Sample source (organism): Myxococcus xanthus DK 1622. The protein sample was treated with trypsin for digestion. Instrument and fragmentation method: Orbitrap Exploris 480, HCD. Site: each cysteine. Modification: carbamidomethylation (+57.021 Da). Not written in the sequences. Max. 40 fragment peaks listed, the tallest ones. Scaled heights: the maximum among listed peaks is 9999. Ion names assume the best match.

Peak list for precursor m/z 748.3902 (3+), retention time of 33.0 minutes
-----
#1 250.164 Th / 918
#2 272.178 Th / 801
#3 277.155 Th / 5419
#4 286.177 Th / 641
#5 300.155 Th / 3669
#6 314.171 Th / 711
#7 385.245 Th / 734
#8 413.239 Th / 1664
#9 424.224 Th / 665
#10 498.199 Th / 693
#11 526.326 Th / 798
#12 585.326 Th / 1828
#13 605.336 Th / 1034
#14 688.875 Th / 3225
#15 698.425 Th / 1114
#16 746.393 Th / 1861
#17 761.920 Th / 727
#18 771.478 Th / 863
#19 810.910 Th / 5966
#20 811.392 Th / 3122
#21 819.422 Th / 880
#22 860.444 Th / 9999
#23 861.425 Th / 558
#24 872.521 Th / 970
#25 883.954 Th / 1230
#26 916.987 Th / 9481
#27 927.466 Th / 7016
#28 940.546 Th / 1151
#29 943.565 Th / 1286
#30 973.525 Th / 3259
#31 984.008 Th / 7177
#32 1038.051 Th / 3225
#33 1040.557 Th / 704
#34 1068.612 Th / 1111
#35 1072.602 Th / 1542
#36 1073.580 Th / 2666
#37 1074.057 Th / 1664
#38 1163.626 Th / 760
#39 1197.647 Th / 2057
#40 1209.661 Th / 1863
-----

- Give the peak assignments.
  b2: 277.155
internal-GEL: 300.155
internal-AEL: 314.171
y11(2+): 605.336
y14(2+): 761.920
y7: 771.478
y15-NH3(2+): 810.910
y15(2+): 819.422
y8: 872.521
y16(2+): 883.954
y17(2+): 927.466
y9: 943.565
y18(2+): 984.008
y19(2+): 1040.557
y10: 1072.602
y11: 1209.661

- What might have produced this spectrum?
  YLISEDAELHEATGELALLR (99%)

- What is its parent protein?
  Aminomethyl transferase family protein (HNV28_04425, A0A7Y4MQM2), residues 125 to 144; the same sequence is also encoded elsewhere (other genes: 1).

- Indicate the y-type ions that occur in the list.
  y7, y8, y9, y10, y11, y14, y15, y16, y17, y18 and y19.

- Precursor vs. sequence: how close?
  Taking 748.3900 as the calculated m/z, the error equals +0.3 ppm.

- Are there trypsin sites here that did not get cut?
  None present.